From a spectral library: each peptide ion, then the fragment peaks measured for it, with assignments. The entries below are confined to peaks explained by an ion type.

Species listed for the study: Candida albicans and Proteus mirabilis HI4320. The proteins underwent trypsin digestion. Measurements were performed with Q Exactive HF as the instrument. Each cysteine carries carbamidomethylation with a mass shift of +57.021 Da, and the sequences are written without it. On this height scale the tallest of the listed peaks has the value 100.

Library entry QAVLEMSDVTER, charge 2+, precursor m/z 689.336
172.1076	53 a2
175.1185	51 y1
182.0921	84 b2-H2O
183.0759	18 b2-NH3
183.1119	25 internal-VT-H2O
185.1644	27 internal-VL-CO
200.1025	87 b2
201.1231	85 internal-VT
213.1596	16 internal-VL
215.1376	13 internal-LE-CO
243.1326	30 internal-LE
281.1607	47 b3-H2O
282.1427	37 b3-NH3
299.1705	76 b3
388.1825	11 y3-NH3
394.2445	13 b4-H2O
395.2272	11 b4-NH3
405.2117	17 y3
504.2768	84 y4
619.3027	19 y5
706.3348	63 y6
837.3741	99 y7
948.4080	18 y8-H2O
949.3998	10 y8-NH3
966.4164	98 y8
1079.4994	100 y9
1178.5708	48 y10
Probability correct: 0.99